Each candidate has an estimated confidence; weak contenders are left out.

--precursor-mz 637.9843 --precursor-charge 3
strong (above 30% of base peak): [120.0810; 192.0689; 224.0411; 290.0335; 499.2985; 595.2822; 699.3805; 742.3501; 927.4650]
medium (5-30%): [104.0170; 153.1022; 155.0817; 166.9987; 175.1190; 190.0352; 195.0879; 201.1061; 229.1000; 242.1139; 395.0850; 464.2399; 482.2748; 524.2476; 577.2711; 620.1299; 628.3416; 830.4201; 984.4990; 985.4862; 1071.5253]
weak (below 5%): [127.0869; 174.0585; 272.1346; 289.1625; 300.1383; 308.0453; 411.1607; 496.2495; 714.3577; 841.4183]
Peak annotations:
  175.1190 y1
  289.1625 y2
  499.2985 y4
  628.3416 y5
  699.3805 y6
  830.4201 y7
  927.4650 y8
  464.2399 y8²⁺
  984.4990 y9
  1071.5253 y10
  195.0879 b2
  411.1607 b4
  524.2476 b5
  595.2822 b6
  742.3501 b7
  841.4183 b8
  985.4862 b10
  272.1346 y2-NH3
  482.2748 y4-NH3
  577.2711 b6-H2O
  496.2495 a5
  714.3577 a7
  127.0869 internal GP-CO
  155.0817 internal GP
  201.1061 internal PM-CO
  229.1000 internal PM
  242.1139 internal SGP
  300.1383 internal PMA
  120.0810 imm. F
Putative IDs:
1. GHTDIAFVSGPMAEPINR [99%]
PTMs: none
Formula: C83H130N24O26S
Monoisotopic mass: 1910.9309 Da
Error: +0.1 ppm
Intensity explained: 64%
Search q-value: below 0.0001
Species: Bacillus subtilis

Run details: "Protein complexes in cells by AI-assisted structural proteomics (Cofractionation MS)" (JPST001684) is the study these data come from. Sample origin: Bacillus subtilis subsp. subtilis str. 168. Sample details: strain: 168. The peptides come from proteins digested with trypsin. Which instrument? Q Exactive.